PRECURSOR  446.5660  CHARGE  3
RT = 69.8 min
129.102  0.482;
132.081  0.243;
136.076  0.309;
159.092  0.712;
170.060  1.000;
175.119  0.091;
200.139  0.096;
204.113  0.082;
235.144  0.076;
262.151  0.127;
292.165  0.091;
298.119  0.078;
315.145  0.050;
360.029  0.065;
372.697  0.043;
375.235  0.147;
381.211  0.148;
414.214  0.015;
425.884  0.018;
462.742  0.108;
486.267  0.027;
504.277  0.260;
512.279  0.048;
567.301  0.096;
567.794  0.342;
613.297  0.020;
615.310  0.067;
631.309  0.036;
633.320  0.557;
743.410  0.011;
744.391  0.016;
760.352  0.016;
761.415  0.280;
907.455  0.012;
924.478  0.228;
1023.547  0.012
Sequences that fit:
1. WQVYKEEISR, probability 0.99
Modifications: none | Error: -1.0 ppm | Explained intensity: 64% | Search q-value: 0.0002 | Species: Homo sapiens | Measured neutral mass: 1336.676 Da | Stretches of unproven order: W1-Q2
Explained peaks:
136.076	imm. Y
159.092	imm. W
175.119	y1
262.151	y2
292.165	internal YK
298.119	b2-NH3
315.145	b2
372.697	y6-NH3++
375.235	y3
381.211	y6++
414.214	b3
462.742	y7++
486.267	y4-H2O
504.277	y4
512.279	y8++
567.301	y9-H2O++
567.794	y9-NH3++
615.310	y5-H2O
633.320	y5
743.410	y6-H2O
744.391	y6-NH3
761.415	y6
907.455	y7-NH3
924.478	y7
1023.547	y8

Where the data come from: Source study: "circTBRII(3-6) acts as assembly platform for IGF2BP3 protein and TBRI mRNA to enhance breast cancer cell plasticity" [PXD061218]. Sample organism: Homo sapiens. The sample: strain: MDA-MB-231; material: cell lysate; extract: RNA pull-down with biotinylated antisense probe, on-bead tryptic digest. The protease used was trypsin. Instrument: Orbitrap Exploris 480, HCD.